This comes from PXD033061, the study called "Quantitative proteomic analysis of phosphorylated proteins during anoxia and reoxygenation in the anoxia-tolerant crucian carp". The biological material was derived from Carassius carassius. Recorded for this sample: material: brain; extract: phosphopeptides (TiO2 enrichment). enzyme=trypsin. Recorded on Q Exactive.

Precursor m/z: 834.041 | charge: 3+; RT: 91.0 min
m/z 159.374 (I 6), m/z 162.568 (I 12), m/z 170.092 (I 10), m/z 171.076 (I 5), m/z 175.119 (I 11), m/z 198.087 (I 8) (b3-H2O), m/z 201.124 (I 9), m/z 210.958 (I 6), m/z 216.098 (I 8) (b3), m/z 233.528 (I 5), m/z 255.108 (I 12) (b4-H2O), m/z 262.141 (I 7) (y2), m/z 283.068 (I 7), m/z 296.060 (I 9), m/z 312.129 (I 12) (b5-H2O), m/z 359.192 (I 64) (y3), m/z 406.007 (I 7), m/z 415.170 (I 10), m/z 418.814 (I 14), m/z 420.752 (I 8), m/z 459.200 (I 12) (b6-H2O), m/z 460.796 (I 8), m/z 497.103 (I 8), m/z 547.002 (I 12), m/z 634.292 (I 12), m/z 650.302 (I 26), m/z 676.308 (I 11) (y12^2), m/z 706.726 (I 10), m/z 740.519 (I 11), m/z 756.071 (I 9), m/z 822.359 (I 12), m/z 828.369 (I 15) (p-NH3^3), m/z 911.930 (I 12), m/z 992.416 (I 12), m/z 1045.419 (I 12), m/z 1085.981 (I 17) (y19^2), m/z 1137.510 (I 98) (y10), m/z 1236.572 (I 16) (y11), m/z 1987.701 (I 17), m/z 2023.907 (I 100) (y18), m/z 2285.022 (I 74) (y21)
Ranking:
1. GGTGGFSDLDLEDVGNDNSYKPDK, probability 90%
Molecular formula: C105H158N28O43; Share of listed intensity explained: 62%; Observed mass: 2499.101 Da